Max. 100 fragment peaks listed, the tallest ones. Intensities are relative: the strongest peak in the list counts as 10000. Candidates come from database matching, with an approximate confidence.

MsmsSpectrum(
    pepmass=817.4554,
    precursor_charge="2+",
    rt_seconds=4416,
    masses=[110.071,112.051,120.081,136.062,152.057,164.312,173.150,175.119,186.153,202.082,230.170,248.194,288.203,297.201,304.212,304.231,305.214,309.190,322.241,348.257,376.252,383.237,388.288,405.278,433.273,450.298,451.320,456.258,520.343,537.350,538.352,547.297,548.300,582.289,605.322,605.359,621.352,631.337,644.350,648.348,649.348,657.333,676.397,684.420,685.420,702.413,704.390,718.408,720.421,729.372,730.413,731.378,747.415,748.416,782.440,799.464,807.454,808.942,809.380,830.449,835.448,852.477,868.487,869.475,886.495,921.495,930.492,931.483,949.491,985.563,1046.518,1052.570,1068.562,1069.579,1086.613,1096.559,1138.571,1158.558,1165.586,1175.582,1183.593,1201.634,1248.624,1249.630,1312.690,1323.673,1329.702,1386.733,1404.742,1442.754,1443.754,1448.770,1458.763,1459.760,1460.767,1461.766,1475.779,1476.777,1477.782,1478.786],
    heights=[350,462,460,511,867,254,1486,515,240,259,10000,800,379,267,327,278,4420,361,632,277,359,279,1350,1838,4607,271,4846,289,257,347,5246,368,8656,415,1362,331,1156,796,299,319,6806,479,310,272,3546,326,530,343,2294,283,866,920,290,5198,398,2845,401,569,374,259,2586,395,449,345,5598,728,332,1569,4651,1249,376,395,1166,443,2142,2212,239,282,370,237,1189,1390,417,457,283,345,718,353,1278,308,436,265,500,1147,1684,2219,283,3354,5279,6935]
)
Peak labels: {"120.081": "imm F", "202.082": "SN internal", "305.214": "whole tag", "405.278": "a1", "433.273": "b1", "451.320": "y1", "520.343": "y2-18", "538.352": "y2", "548.300": "b2", "621.352": "a3", "631.337": "b3-18", "649.348": "b3", "685.420": "y3", "720.421": "a4", "748.416": "b4", "782.440": "y4-17", "799.464": "y4", "807.454": "a5", "808.942": "precursor-17^2", "835.448": "b5", "868.487": "y5-18", "869.475": "y5-17", "886.495": "y5", "921.495": "a6", "931.483": "b6-18", "949.491": "b6", "985.563": "y6", "1068.562": "a7", "1069.579": "y7-17", "1086.613": "y7", "1096.559": "b7", "1165.586": "b8-18", "1183.593": "b8", "1201.634": "y8"}
ID: (tmtpro)-QDTVSNFSK(tmtpro)
Estimated confidence: near certain
Mods: a TMTpro tag on the N-terminus and a TMTpro tag on K9; Mass error: -0.4 ppm; Share of listed intensity explained: 58%; Residues the ladder does not order: none

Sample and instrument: Species of origin: Homo sapiens. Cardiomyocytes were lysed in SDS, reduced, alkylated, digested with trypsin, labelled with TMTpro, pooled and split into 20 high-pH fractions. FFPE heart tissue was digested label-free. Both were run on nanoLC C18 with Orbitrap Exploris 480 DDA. Proteins were cut into peptides with trypsin. The measurements used Orbitrap Exploris 480 as the mass spectrometer and HCD for fragmentation.